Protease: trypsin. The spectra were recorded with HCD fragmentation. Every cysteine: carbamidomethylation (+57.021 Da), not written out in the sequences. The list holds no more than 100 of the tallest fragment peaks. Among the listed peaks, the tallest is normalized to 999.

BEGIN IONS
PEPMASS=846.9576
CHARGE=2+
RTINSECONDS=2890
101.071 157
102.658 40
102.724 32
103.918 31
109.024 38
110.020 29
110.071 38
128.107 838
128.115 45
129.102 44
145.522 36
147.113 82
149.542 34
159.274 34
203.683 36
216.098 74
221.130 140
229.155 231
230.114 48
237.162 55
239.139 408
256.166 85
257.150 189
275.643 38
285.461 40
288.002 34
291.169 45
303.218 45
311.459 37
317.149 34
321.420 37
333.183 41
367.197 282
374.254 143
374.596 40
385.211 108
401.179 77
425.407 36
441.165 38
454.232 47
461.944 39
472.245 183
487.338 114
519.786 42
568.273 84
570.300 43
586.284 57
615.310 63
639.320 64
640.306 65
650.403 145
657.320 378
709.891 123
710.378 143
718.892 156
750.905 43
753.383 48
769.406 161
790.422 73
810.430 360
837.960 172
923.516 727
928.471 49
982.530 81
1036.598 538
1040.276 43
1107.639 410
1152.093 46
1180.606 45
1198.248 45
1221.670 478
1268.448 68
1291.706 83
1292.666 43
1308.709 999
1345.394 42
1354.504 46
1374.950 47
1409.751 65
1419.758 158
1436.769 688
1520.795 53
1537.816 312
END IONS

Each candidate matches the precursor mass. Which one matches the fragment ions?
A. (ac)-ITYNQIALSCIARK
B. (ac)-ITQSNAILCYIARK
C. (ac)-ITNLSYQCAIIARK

B, namely (ac)-ITQSNAILCYIARK. Matched b and y ions per candidate: 9 for A, 20 for B and 9 for C.

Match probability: 99%
Fragment matches:
1308.709 y(11)
128.107 a(1)
923.516 y(7)
1436.769 y(12)
1036.598 y(8)
1221.670 y(10)
1107.639 y(9)
239.139 b(2)-H2O
657.320 b(6)
810.430 y(6)
1537.816 y(13)
367.197 b(3)-H2O
229.155 a(2)
257.150 b(2)
472.245 b(4)
837.960 parent-H2O²⁺
769.406 y(13)²⁺
1419.758 y(12)-NH3
101.071 imm(Q)
718.892 y(12)²⁺
650.403 y(5)
374.254 y(3)
710.378 y(12)-NH3²⁺
709.891 y(12)-H2O²⁺
487.338 y(4)
385.211 b(3)
568.273 b(5)-H2O
1291.706 y(11)-NH3
147.113 y(1)
401.179 int(QSNA)
216.098 int(QS)
640.306 b(6)-NH3
639.320 b(6)-H2O
586.284 b(5)
1520.795 y(13)-NH3
753.383 b(7)-NH3
230.114 int(TQ)
454.232 b(4)-H2O
303.218 y(2)
129.102 y(1)-H2O
317.149 int(TQS)